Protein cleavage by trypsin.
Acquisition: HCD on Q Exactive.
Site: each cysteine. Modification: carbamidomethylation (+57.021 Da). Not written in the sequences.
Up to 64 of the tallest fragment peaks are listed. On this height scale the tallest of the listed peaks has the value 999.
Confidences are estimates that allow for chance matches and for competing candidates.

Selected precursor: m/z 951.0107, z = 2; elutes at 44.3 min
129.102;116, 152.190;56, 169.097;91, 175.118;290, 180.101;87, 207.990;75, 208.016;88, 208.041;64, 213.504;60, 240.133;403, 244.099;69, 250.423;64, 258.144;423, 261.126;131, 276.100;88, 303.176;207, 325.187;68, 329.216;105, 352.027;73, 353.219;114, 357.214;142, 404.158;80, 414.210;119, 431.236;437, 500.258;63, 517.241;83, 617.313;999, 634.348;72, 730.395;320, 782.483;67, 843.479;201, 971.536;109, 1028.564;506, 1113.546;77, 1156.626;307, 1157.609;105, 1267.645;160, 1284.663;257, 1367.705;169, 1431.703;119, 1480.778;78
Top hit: VSAVLM(ox)QQGQLIWQQR
Estimated confidence: 0.50
Alternatives: VSAVLM(ox)QQGQIIWQQR (prob. 0.50)
Fragment ions, assuming the first:
- b2-H2O, 169.097
- y1, 175.118
- b3-H2O, 240.133
- b3, 258.144
- LM(ox) internal, 261.126
- M(ox)Q internal, 276.100
- y2, 303.176
- a4, 329.216
- b4, 357.214
- M(ox)QQ internal, 404.158
- y3-NH3, 414.210
- y3, 431.236
- LM(ox)QQ internal, 517.241
- y4, 617.313
- y5, 730.395
- y6, 843.479
- y7, 971.536
- y8, 1028.564
- y9, 1156.626
- y10-NH3, 1267.645
- y10, 1284.663
- y11-CH4SO, 1367.705
- y11, 1431.703